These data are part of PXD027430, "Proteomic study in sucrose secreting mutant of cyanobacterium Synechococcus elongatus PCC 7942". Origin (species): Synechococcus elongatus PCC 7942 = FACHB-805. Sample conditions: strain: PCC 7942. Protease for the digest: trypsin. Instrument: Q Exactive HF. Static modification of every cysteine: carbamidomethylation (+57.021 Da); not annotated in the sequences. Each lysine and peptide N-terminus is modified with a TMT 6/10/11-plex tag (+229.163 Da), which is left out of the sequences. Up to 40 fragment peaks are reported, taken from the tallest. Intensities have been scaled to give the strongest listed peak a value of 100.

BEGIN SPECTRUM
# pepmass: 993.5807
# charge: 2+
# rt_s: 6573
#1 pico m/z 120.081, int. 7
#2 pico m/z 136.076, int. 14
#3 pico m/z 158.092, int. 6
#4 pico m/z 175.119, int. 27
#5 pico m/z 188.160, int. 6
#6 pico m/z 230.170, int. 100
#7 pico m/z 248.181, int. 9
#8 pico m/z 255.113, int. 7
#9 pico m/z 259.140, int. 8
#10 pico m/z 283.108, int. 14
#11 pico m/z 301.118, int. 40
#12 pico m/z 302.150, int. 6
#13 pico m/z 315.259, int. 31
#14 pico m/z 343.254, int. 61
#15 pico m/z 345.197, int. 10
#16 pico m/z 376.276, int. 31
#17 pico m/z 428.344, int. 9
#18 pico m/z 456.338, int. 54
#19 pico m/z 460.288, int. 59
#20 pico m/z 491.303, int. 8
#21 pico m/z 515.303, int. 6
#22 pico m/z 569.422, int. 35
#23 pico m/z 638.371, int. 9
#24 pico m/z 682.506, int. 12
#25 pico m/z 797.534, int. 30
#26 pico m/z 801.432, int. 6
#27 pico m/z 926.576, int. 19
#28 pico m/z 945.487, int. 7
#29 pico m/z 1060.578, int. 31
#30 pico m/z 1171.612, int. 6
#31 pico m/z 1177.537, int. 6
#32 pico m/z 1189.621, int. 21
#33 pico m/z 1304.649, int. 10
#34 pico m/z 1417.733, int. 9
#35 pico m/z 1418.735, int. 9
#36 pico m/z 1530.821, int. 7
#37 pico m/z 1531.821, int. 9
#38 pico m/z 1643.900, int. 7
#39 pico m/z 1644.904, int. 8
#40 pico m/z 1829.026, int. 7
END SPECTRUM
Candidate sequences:
#1 LLLLDEPFGALDALTR (very strong)
Chemical formula: C89[13C]4H153N20[15N]O26
Monoisotopic mass: 1985.1400 Da
Precursor mass error: +3.4 ppm
Matched intensity: 76%
Cleavages seen: 8 of 15
Precursor neutral mass: 1985.147 Da
Order not shown by the fragments: P7-D12, A13-T15
Ion assignments:
immonium F	120.081
y1-NH3	158.092
y1	175.119
whole tag	230.170
y2-NH3	259.140
internal PFG	302.150
a1	315.259
b1	343.254
a2	428.344
b2	456.338
y4	460.288
b3	569.422
b4	682.506
b5	797.534
b6	926.576
y10	1060.578
y11-H2O	1171.612
y11	1189.621
y12	1304.649
y13	1417.733
y13 iso1	1418.735
y14	1530.821
y14 iso1	1531.821
y15	1643.900
y15 iso1	1644.904